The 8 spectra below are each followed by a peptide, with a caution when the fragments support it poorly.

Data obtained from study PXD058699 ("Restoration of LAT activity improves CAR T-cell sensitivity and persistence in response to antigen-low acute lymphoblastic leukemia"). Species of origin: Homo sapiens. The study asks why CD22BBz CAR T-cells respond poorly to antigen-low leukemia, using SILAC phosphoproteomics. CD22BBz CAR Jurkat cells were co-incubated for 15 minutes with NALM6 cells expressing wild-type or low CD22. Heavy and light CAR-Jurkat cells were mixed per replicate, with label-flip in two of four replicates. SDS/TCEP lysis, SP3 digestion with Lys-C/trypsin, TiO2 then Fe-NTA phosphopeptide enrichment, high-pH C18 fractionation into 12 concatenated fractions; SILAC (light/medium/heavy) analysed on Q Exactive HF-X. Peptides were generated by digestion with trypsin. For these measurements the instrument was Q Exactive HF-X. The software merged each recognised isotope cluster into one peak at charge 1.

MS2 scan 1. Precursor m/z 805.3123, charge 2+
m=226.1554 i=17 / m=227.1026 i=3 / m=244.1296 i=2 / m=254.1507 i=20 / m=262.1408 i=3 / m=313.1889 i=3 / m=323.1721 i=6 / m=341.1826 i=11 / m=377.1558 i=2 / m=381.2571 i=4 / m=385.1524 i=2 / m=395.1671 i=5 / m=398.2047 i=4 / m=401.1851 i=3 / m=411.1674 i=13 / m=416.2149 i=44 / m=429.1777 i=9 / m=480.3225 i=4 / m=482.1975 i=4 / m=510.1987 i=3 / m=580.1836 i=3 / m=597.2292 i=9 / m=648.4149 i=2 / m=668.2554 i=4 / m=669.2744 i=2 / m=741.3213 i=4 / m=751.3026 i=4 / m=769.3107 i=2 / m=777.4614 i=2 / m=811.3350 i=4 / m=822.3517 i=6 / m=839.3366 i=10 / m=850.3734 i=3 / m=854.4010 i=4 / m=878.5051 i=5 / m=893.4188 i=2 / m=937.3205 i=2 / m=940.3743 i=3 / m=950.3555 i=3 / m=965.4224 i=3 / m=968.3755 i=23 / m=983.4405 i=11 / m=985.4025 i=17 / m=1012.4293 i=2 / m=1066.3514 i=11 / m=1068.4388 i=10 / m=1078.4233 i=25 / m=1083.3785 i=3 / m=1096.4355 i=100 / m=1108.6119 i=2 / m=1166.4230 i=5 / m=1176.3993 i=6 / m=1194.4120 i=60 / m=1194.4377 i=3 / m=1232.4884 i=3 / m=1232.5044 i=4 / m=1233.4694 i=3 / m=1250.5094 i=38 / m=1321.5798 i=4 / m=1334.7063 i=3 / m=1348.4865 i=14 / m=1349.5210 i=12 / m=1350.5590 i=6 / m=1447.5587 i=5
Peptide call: (pyro)-QFST(ph)ASDHEQPGVSG [0.50]; (pyro)-QFS(ph)TASDHEQPGVSG [0.45]
The doubt is over which residue is modified.
Source protein: TBC1 domain family member 9B (TBC1D9B, Q66K14)
Protein positions: 1236-1250
Explained peaks for the first candidate: 262.1408 = y_3, 416.2149 = y_5, 1012.4293 = y_10, 937.3205 = b_8, 1066.3514 = b_9, 1194.4120 = b_10, 1348.4865 = b_12, 1447.5587 = b_13, 244.1296 = y_3-H2O, 398.2047 = y_5-H2O, 429.1777 = b_4-H3PO4, 580.1836 = b_5-H2O, 839.3366 = b_8-H3PO4, 968.3755 = b_9-H3PO4, 1096.4355 = b_10-H3PO4, 1176.3993 = b_10-H2O, 1250.5094 = b_12-H3PO4, 1166.4230 = a_10, 254.1507 = internal PGV, 341.1826 = internal PGVS, 377.1558 = internal HEQ-H2O, 395.1671 = internal HEQ, 510.1987 = internal DHEQ

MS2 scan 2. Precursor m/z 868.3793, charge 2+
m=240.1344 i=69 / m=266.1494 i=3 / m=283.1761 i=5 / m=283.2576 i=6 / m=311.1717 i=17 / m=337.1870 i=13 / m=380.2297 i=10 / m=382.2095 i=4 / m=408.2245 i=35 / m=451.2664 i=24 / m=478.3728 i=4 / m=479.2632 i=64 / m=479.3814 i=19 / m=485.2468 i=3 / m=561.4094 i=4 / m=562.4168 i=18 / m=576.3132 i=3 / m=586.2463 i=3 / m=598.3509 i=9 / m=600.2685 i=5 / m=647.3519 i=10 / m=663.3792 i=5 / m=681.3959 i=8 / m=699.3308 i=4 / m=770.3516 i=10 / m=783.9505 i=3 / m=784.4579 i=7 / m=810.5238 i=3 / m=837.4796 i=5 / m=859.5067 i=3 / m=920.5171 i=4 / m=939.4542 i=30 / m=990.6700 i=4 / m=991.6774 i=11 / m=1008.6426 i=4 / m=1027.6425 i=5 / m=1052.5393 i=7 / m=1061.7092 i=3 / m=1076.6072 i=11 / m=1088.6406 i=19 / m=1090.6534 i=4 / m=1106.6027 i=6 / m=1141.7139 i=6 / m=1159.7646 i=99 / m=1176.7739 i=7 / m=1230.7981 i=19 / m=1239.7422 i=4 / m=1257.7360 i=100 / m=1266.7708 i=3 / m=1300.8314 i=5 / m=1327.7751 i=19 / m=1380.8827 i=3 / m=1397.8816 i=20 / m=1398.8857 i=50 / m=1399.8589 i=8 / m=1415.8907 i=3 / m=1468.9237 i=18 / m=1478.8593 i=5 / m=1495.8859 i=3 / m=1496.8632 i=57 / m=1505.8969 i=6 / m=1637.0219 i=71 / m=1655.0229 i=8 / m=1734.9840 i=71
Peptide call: VS(ph)GSSGELPLEDGGSHK [0.35]; VSGS(ph)SGELPLEDGGSHK [0.30]; VSGSS(ph)GELPLEDGGSHK [0.25]
The doubt is over which residue is modified.
Source protein: HMG domain-containing protein 4 (HMGXB4, Q9UGU5)
Protein positions: 152-168
Explained peaks for the first candidate: 485.2468 = y_5, 600.2685 = y_6, 939.4542 = y_9, 1052.5393 = y_10, 586.2463 = b_7-H3PO4, 699.3308 = b_8-H3PO4

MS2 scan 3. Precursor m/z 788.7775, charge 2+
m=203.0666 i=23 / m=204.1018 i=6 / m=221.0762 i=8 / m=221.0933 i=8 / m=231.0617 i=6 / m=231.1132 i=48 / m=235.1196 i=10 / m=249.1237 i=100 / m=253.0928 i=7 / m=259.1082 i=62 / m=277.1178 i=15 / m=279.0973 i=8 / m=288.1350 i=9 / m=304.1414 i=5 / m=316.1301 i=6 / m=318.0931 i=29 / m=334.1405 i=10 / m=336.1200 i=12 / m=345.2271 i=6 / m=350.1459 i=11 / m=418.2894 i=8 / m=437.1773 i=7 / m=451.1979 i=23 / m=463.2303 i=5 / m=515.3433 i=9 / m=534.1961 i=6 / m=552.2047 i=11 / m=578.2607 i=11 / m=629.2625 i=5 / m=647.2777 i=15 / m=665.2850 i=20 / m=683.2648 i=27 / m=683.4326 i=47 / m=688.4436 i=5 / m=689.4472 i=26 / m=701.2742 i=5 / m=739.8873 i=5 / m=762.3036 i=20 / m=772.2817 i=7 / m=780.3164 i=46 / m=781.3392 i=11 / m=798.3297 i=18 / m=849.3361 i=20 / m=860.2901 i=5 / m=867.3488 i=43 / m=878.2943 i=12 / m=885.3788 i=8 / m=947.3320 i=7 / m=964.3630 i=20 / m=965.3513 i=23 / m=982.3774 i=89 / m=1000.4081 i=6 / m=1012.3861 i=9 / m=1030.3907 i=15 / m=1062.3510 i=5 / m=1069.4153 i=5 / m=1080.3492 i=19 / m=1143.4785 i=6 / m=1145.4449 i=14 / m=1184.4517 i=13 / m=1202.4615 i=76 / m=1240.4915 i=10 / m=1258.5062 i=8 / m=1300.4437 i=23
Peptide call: EFGYDS(ph)PHDLDSD [0.80]; EFGYDSPHDLDS(ph)D [0.20]
The doubt is over which residue is modified.
Source protein: Probable RNA polymerase II nuclear localization protein SLC7A6OS (SLC7A6OS, Q96CW6)
Protein positions: 297-309
Explained peaks for the first candidate: 221.0762 = y_2, 701.2742 = y_6, 798.3297 = y_7, 1080.3492 = y_9, 1300.4437 = y_11, 277.1178 = b_2, 334.1405 = b_3, 203.0666 = y_2-H2O, 318.0931 = y_3-H2O, 683.2648 = y_6-H2O, 780.3164 = y_7-H2O, 867.3488 = y_8-H3PO4, 947.3320 = y_8-H2O, 982.3774 = y_9-H3PO4, 1062.3510 = y_9-H2O, 1145.4449 = y_10-H3PO4, 1202.4615 = y_11-H3PO4, 259.1082 = b_2-H2O, 316.1301 = b_3-H2O, 1030.3907 = b_9-H3PO4, 1143.4785 = b_10-H3PO4, 1258.5062 = b_11-H3PO4, 249.1237 = a_2, 221.0933 = internal GY, 235.1196 = internal PH, 253.0928 = internal HD, 279.0973 = internal YD, 336.1200 = internal GYD, 350.1459 = internal PHD, 463.2303 = internal PHDL, 578.2607 = internal PHDLD, 665.2850 = internal PHDLDS

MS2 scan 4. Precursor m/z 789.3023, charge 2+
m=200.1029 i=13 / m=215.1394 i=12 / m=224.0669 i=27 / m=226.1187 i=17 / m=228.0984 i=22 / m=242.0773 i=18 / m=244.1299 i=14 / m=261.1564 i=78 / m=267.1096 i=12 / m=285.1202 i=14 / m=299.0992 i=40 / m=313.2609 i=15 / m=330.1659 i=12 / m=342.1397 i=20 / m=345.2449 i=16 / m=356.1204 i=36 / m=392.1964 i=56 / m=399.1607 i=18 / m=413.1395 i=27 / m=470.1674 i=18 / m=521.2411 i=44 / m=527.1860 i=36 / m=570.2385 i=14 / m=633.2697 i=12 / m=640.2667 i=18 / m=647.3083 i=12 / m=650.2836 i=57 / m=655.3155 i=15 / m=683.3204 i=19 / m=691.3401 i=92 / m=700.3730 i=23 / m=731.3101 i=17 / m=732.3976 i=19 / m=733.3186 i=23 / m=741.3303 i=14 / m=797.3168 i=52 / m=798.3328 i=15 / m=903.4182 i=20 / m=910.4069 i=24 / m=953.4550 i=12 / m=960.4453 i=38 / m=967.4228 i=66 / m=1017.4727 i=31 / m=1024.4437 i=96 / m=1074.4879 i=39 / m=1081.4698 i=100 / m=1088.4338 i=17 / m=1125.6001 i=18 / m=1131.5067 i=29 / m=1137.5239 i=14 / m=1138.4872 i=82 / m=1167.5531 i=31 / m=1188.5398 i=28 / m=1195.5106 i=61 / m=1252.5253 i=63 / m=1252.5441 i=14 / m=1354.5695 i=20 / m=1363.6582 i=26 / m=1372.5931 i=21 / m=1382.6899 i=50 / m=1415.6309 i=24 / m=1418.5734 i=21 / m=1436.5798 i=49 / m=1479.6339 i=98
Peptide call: AS(ph)SGGGGGGLM(ox)EEMNK [0.80]; ASS(ph)GGGGGGLM(ox)EEMNK [0.20]
The doubt is over which residue is modified.
Source protein: Ena/VASP-like protein (EVL, Q9UI08)
Protein positions: 258-273
Explained peaks for the first candidate: 261.1564 = y_2, 392.1964 = y_3, 521.2411 = y_4, 650.2836 = y_5, 797.3168 = y_6, 910.4069 = y_7, 967.4228 = y_8, 1024.4437 = y_9, 1081.4698 = y_10, 1138.4872 = y_11, 1195.5106 = y_12, 1252.5253 = y_13, 244.1299 = y_2-NH3, 733.3186 = y_6-CH4SO, 960.4453 = y_9-CH4SO, 1017.4727 = y_10-CH4SO, 1074.4879 = y_11-CH4SO, 1131.5067 = y_12-CH4SO, 1188.5398 = y_13-CH4SO, 228.0984 = b_3-H3PO4, 285.1202 = b_4-H3PO4, 342.1397 = b_5-H3PO4, 399.1607 = b_6-H3PO4, 1088.4338 = b_13-H3PO4

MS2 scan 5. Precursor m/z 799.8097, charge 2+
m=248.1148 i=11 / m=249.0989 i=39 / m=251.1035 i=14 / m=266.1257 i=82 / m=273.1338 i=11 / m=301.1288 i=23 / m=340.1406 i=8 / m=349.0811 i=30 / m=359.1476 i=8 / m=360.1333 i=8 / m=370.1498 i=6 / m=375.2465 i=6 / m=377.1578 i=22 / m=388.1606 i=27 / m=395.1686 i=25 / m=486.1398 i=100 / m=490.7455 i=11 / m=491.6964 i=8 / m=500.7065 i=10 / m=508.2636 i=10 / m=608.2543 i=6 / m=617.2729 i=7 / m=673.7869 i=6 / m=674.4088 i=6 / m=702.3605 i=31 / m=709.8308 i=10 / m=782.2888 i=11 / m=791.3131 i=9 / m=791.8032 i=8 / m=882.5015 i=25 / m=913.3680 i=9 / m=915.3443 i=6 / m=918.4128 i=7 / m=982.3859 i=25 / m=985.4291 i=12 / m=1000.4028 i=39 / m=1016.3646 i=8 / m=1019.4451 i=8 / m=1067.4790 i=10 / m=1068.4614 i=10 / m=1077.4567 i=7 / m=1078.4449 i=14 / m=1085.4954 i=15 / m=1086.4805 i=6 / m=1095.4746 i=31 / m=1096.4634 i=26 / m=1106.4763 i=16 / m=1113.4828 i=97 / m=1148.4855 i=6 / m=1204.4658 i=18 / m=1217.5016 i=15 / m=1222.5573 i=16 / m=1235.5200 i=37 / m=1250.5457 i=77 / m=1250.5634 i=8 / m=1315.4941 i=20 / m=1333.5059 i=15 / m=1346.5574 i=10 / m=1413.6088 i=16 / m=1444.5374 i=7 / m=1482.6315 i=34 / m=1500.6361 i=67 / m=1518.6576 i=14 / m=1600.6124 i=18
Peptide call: HQESTTDNSLHYS(ph) [0.99]
Molecular formula: C62H92N19O29P
Calculated monoisotopic mass: 1597.6046 Da
Precursor error: +0.2 ppm
Bond coverage: 7 of 12
Source protein: Isoform 5L of Transcription factor 7 (TCF7, P36402-9)
Protein positions: 353-365
Explained peaks: 349.0811 = y_2, 486.1398 = y_3, 1204.4658 = y_10, 1333.5059 = y_11, 266.1257 = b_2, 395.1686 = b_3, 913.3680 = b_8, 1000.4028 = b_9, 500.7065 = b_9 2+, 1113.4828 = b_10, 1250.5457 = b_11, 1413.6088 = b_12, 251.1035 = y_2-H3PO4, 388.1606 = y_3-H3PO4, 1019.4451 = y_9-H3PO4, 1106.4763 = y_10-H3PO4, 1235.5200 = y_11-H3PO4, 1315.4941 = y_11-H2O, 1444.5374 = y_12-NH3, 248.1148 = b_2-H2O, 249.0989 = b_2-NH3, 377.1578 = b_3-H2O, 982.3859 = b_9-H2O, 491.6964 = b_9-H2O 2+, 1095.4746 = b_10-H2O, 1096.4634 = b_10-NH3, 1085.4954 = a_10, 1222.5573 = a_11, 273.1338 = internal HY-CO, 301.1288 = internal HY

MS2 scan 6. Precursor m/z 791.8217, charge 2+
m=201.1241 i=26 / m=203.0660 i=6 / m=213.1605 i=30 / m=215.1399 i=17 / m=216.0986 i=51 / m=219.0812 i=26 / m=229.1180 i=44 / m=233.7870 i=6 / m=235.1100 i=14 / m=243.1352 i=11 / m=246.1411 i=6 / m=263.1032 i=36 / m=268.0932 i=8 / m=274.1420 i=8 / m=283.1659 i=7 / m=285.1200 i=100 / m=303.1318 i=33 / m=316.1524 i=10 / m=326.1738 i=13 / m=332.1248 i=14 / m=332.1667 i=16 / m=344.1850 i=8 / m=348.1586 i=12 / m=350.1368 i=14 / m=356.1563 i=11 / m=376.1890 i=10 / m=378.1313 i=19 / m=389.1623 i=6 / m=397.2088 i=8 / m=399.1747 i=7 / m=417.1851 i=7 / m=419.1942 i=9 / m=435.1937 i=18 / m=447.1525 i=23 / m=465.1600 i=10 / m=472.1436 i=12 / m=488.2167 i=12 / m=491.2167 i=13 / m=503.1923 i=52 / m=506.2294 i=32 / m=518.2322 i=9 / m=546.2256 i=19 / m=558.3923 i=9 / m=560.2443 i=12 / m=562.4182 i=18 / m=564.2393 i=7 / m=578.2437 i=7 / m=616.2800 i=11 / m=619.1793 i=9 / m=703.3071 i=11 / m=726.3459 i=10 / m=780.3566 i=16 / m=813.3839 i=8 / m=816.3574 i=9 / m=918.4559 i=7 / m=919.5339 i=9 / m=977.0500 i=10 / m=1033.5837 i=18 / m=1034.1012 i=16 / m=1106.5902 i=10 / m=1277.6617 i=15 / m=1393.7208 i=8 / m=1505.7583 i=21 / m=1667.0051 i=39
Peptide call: IDFDSVSSIM(ox)ASS(ph)Q [0.80]; IDFDSVSSIM(ox)AS(ph)SQ [0.05]
The doubt is over which residue is modified.
Source protein: Eukaryotic translation initiation factor 3 subunit K (EIF3K, Q9UBQ5)
Protein positions: 205-218
Explained peaks for the first candidate: 472.1436 = y_4, 619.1793 = y_5, 229.1180 = b_2, 376.1890 = b_3, 491.2167 = b_4, 578.2437 = b_5, 216.0986 = y_2-H3PO4, 303.1318 = y_3-H3PO4, 201.1241 = a_2, 274.1420 = internal SVS, 332.1248 = internal FDS-H2O, 348.1586 = internal SIM(ox), 350.1368 = internal FDS, 378.1313 = internal DFD, 419.1942 = internal SIM(ox)A, 435.1937 = internal SSIM(ox), 465.1600 = internal DFDS

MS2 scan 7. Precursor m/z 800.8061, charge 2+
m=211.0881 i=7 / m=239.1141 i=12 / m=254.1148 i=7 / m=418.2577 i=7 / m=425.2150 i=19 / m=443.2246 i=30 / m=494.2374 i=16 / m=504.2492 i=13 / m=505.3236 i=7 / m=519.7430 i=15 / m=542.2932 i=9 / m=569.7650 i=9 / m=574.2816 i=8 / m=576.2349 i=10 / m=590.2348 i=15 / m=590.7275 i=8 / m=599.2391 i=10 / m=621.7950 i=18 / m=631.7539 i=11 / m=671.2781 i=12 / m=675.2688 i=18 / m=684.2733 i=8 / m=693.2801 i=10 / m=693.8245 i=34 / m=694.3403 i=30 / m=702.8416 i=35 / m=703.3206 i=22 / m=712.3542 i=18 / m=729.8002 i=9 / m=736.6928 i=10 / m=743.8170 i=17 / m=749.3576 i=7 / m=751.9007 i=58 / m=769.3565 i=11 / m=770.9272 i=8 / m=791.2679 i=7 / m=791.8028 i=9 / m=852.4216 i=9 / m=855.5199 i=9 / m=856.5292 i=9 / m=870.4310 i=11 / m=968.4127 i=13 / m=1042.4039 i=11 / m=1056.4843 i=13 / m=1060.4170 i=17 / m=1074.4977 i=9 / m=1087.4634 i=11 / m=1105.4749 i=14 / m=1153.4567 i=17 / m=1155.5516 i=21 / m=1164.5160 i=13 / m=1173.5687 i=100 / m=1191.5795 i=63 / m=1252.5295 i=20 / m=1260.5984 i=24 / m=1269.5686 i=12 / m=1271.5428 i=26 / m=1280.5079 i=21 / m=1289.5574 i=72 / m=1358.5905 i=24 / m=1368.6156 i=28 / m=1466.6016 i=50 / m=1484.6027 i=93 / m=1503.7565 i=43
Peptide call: GSS(ph)PSHSATS(ph)VHTSV [0.55]; GSS(ph)PSHSAT(ph)SVHTSV [0.30]; GSS(ph)PSHS(ph)ATSVHTSV [0.05]
The doubt is over which residue is modified.
Source protein: Phosphatidylinositol-3-phosphate phosphatase MTMR1 (MTMR1, Q13613)
Protein positions: 651-665
Explained peaks for the first candidate: 443.2246 = y_4, 542.2932 = y_5, 968.4127 = y_9, 1105.4749 = y_10, 1289.5574 = y_12, 791.2679 = b_8, 425.2150 = y_4-H2O, 712.3542 = y_7-H3PO4, 870.4310 = y_9-H3PO4, 1087.4634 = y_10-H2O, 504.2492 = y_10-H3PO4 2+, 1191.5795 = y_12-H3PO4, 1271.5428 = y_12-H2O, 1358.5905 = y_13-H3PO4, 1060.4170 = b_11-H3PO4, 599.2391 = b_12-H3PO4 2+, 693.2801 = b_14-H3PO4 2+, 791.8028 = precursor-H2O 2+

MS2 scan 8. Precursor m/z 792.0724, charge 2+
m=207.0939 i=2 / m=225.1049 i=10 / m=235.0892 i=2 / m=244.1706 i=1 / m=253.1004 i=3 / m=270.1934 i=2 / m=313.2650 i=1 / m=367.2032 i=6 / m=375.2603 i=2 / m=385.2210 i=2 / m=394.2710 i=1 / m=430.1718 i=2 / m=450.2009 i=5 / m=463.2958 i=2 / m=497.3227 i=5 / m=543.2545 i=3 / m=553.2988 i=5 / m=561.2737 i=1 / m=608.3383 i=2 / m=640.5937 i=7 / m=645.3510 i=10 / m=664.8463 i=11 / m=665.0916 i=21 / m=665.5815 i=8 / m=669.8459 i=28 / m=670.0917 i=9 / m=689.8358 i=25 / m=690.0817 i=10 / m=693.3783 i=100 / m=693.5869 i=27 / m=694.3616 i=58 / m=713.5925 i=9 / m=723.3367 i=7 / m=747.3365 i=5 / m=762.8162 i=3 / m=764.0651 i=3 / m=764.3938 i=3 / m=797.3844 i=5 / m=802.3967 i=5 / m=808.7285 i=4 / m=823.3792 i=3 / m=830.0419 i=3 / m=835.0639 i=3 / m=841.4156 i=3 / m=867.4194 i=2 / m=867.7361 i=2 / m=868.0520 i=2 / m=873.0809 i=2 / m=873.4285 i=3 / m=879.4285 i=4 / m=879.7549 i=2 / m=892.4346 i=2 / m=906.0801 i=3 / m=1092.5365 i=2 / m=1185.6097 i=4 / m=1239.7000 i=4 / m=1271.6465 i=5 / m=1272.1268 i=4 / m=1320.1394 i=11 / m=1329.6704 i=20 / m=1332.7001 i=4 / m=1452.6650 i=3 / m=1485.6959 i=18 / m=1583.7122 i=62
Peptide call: unassigned